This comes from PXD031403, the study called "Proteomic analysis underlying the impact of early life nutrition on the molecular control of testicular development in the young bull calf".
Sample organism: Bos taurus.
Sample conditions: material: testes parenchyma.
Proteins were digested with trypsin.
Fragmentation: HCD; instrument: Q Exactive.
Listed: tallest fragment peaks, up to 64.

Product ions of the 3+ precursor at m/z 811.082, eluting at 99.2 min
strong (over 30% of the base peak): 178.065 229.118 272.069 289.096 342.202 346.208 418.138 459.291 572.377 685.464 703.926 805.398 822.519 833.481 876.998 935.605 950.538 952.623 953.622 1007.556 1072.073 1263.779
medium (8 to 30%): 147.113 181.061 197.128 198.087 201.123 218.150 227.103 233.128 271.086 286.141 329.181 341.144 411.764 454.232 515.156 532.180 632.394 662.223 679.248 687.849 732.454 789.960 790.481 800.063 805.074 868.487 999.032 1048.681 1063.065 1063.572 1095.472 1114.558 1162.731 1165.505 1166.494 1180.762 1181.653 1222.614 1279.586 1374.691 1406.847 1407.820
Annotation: y1 +K (147.11); y2 +A (218.15); y3 +Q (346.21); y4 +I (459.29); y5 +L (572.38); y6 +I (685.46); y7 +H (822.52); y7++ (411.76); y8 +L (935.61); y9 +L (1048.68); y10 +N (1162.73); y11 +T (1263.78); y11++ (632.39); y13++ +SI (732.45); y14++ +D (789.96); y15++ +S (833.48); y16++ +S (877.00); y17++ +F (950.54); y18++ +N (1007.56); y19++ +E (1072.07); b2 +C(cam)Q (289.10); b3 +E (418.14); b4 +N (532.18); b5 +F (679.25); y2-NH3 (201.12); y3-NH3 (329.18); y16-NH3++ (868.49); y18-NH3++ (999.03); y19-H2O++ (1063.07); y19-NH3++ (1063.57); b2-H2O (271.09); b2-NH3 (272.07); b4-NH3 (515.16); b5-NH3 (662.22); prec-H2O+++ (805.07); prec-NH3+++ (805.40)
Proposed sequence: C(cam)QENFSSDSITNLLHILIQAK
Conf.: 0.99
Matched intensity: 61%